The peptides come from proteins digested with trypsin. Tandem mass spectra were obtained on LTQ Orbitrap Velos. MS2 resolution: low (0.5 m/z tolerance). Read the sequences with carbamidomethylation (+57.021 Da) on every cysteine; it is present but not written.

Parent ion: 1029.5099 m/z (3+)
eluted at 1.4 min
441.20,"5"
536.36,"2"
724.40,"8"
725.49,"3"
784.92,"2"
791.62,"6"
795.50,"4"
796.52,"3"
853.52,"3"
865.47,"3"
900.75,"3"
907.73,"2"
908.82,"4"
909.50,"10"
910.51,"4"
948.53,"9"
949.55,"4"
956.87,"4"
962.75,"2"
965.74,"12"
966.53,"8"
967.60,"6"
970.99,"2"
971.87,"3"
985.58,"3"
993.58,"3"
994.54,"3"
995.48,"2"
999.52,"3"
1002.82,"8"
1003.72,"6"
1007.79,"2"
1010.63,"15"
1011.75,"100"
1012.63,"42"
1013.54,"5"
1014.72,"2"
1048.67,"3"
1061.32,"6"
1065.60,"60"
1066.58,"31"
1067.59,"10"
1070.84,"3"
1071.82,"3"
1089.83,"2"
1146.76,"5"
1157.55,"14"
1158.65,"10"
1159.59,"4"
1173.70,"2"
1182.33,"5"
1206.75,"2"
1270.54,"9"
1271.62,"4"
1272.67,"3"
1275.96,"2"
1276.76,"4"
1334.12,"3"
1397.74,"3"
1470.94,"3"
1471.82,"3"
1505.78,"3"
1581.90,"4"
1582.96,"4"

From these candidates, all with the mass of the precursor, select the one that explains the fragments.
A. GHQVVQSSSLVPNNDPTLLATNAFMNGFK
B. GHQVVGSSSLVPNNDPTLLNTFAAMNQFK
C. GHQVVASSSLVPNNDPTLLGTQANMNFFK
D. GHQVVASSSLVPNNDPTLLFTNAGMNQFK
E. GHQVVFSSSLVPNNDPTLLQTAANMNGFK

D; GHQVVASSSLVPNNDPTLLFTNAGMNQFK. Matched b and y ions: 5 for A, 7 for B, 18 for C, 24 for D and 6 for E.

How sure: 0.99
Peak annotations:
536.36  y(4)
724.40  y(6)
795.50  y(7)
909.50  y(8)
1157.55  y(10)
1270.54  y(11)
1581.90  y(14)
791.62  y(14) 2+
1011.75  y(18) 2+
1061.32  y(19) 2+
853.52  b(9)
1065.60  b(11)
1276.76  b(13)
1505.78  b(15)
965.74  b(19) 2+
1089.83  b(21) 2+
1146.76  b(22) 2+
1182.33  b(23) 2+
1470.94  b(28) 2+
1002.82  y(18)-H2O 2+
948.53  b(10)-H2O
1048.67  b(11)-NH3
1010.63  y(9) or y(28) 3+
725.49  y(6) isotope
796.52  y(7) isotope
910.51  y(8) isotope
1066.58  b(11) isotope
1158.65  y(10) isotope
1271.62  y(11) isotope
1582.96  y(14) isotope